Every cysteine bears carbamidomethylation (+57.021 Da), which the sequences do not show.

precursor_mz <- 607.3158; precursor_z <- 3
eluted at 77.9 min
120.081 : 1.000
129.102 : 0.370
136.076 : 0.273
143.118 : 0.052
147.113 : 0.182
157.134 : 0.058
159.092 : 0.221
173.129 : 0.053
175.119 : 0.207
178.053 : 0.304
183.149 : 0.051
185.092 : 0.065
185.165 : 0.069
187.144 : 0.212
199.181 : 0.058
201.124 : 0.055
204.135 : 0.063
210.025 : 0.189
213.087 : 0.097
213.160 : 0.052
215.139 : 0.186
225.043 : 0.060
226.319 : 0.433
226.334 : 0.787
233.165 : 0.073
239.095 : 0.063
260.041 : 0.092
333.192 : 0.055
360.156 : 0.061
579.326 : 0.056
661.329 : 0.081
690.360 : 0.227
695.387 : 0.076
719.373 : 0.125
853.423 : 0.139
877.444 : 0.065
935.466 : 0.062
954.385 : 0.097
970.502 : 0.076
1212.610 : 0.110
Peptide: FPSHLLFTSASGELWK
Confidence: 90%
PTMs: none
Elemental formula: C87H126N20O23
Calculated mass: 1818.9305 Da
Mass error: -2.7 ppm
Matched intensity: 32%
Cleavages seen: 5 of 15
Residues the ladder does not order: F1-L6, F7-T8, S9-A10, S11-L14
Annotated peaks: {"147.113": "y1", "333.192": "y2", "719.373": "y6", "877.444": "y8", "695.387": "b6", "129.102": "y1-H2O", "120.081": "imm. F", "159.092": "imm. W"}

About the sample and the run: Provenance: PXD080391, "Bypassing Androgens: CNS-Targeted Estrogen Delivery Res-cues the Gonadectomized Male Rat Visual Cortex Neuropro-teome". The analysed material came from Rattus norvegicus. Conditions of this sample: strain: Brown Norway; material: visual cortex. The digesting enzyme was trypsin. MS instrument: Orbitrap Exploris 480.